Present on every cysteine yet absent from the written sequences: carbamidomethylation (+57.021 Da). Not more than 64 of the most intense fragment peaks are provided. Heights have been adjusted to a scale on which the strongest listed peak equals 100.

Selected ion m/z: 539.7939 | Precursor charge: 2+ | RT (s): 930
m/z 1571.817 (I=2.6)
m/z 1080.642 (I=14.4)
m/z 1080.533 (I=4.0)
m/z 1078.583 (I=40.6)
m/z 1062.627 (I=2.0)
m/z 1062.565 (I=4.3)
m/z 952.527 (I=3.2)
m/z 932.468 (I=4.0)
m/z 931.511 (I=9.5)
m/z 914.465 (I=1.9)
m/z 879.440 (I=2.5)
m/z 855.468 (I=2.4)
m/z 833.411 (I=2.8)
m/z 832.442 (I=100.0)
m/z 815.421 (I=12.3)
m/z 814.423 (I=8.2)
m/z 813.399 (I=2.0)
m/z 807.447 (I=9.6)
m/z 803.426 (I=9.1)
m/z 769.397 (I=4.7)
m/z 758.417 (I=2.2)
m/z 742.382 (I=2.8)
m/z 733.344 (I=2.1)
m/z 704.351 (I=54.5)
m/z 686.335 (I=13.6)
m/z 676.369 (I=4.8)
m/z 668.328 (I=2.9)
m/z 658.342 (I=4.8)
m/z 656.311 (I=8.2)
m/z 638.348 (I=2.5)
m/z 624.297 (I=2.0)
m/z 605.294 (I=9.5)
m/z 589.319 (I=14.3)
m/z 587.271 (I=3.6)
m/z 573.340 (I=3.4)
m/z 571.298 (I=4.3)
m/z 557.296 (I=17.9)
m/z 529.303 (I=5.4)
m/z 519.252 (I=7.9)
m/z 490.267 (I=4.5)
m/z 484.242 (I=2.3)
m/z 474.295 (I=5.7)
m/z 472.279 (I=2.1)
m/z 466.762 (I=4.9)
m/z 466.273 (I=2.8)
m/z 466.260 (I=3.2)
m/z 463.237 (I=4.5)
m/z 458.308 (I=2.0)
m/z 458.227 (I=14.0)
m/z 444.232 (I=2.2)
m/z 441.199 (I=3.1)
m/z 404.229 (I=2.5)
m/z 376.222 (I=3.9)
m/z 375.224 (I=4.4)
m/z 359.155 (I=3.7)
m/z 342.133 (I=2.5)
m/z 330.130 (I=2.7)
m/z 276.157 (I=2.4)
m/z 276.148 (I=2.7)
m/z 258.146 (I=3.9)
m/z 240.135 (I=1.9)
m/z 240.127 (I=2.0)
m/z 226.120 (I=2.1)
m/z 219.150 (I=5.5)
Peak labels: a2 at 219.150, int. DDV at 330.130, int. KDD at 359.155, y3 at 375.224, b8-NH3^2 at 458.227, y8^2 at 466.260, y4 at 474.295, b4 at 490.267, y5 at 589.319, b5 at 605.294, y6-H2O at 686.335, y7-NH3 at 815.421, y7 at 832.442, b8-H2O at 914.465, y8 at 931.511, b8 at 932.468, parent at 1078.583
Plausible peptides:
  FVKDDVIDK (confident, 99%)
Modified residues: none; Elemental formula: C49H79N11O16; Monoisotopic mass: 1077.5706 Da; Intensity explained: 50%; Backbone bonds with an ion: 6 of 8; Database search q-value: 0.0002; Measured neutral mass: 1077.573 Da

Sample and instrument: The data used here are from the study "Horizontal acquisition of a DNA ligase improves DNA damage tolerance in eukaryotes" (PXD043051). In terms of species, the sample is from Adineta vaga. Experimental condition: material: whole animal soluble protein extract. The protein sample was treated with trypsin for digestion. Data acquired on timsTOF Pro.